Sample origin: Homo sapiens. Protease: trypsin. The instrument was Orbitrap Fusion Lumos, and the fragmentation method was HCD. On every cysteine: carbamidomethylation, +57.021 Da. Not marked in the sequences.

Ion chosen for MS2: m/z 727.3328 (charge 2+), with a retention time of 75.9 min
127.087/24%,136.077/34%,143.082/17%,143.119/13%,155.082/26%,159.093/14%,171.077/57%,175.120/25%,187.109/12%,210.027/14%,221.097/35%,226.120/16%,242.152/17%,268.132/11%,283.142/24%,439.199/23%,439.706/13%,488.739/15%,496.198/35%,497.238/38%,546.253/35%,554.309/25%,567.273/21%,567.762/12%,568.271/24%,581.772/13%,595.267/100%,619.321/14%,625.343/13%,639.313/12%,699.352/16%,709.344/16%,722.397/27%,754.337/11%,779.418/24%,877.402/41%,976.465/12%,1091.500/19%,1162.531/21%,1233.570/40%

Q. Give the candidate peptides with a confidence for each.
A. DWHGVPGQVDAAMA
Probability: 99%

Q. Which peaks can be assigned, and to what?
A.
221.10  y2
496.20  b4
595.27  b5
877.40  b8
976.47  b9
488.74  b9^2
1091.50  b10
546.25  b10^2
1162.53  b11
581.77  b11^2
1233.57  b12
568.27  y12-NH3^2
567.27  a5
127.09  internal-PG-CO
143.08  internal-AA
155.08  internal-PG
283.14  internal-PGQ
497.24  internal-PGQVD
159.09  Imm-W